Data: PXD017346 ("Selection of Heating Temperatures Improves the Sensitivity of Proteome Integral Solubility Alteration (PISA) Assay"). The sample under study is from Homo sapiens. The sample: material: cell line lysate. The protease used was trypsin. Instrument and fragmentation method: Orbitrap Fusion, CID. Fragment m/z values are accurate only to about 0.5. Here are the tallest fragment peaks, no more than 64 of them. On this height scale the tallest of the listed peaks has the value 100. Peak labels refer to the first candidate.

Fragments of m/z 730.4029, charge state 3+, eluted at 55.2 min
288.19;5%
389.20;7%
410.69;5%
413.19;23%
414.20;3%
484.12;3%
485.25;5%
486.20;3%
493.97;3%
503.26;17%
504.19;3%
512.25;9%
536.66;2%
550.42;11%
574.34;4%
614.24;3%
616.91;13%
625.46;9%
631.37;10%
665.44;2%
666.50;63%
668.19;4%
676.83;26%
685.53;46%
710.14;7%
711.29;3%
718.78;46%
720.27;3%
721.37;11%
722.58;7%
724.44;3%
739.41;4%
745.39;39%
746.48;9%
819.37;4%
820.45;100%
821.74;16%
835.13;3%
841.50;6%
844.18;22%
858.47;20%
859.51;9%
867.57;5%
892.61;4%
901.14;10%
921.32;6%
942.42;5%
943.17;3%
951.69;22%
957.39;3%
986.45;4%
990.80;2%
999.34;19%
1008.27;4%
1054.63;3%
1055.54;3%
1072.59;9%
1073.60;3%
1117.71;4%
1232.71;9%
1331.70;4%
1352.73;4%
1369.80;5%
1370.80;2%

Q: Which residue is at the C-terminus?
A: Arginine (R)

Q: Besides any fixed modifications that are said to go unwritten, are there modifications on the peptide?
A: Yep: a TMT 6/10/11-plex tag on the N-terminus and carbamidomethylation on C2.

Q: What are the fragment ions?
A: 288.19: y2; 389.20: y3; 503.26: y4; 631.37: y5; 745.39: y6; 858.47: y7; 957.39: y8; 1072.59: y9; 1369.80: y12; 685.53: y12++; 574.34: b3; 721.37: b4; 820.45: b5; 1117.71: b8; 1232.71: b9; 616.91: b9++; 1331.70: b10; 666.50: b10++; 844.18: b13++; 901.14: b14++; 951.69: b15++; 1008.27: b16++; 485.25: y4-H2O; 841.50: y7-NH3; 1352.73: y12-NH3; 986.45: b7-H2O; 550.42: b8-H2O++; 676.83: y12-NH3++ or y12-H2O++; 504.19: y4 iso1; 746.48: y6 iso1; 859.51: y7 iso1; 1073.60: y9 iso1; 1370.80: y12 iso1

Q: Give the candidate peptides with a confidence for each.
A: [TMT6plex]-AC[Carbamidomethyl]LFVPSIDVLNQNTLR, probability 0.99

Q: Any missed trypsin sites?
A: None.